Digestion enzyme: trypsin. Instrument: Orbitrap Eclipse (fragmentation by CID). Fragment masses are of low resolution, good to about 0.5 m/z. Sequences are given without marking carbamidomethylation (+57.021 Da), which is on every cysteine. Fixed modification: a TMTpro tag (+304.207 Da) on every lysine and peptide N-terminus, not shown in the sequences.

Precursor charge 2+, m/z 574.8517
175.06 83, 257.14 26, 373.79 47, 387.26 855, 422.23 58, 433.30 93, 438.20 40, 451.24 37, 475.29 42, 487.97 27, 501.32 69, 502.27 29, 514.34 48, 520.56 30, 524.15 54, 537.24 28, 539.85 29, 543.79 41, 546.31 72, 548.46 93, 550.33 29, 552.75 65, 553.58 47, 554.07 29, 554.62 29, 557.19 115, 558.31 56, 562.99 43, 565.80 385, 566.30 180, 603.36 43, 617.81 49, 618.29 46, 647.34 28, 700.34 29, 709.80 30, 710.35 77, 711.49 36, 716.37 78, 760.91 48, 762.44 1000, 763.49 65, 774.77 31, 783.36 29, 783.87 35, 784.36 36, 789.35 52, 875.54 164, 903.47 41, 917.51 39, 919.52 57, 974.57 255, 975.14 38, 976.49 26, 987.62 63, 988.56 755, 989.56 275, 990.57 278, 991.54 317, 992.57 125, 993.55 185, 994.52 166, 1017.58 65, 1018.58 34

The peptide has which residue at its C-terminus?
Arginine (R).

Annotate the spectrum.
762.44 -> b4, 387.26 -> y3, 565.80 -> precursor-H2O++, 974.57 -> b6, 875.54 -> b5, 433.30 -> b1, 175.06 -> y1, 716.37 -> y6, 546.31 -> b2, 763.49 -> b4 iso1, 603.36 -> y5, 647.34 -> b3, 257.14 -> y2-NH3

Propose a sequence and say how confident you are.
QLTDLVR (prob. 0.99)

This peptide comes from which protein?
Malonyl CoA-acyl carrier protein transacylase (KY5_7335, A0A291QLL4), residues 1460 to 1466.

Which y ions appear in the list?
y1, y3, y5 and y6.

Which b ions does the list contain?
b1, b2, b3, b4, b5 and b6.

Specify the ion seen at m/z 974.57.
m/z 974.57 is labelled b6, which refers to the first 6 residues (QLTDLV), charge 1+.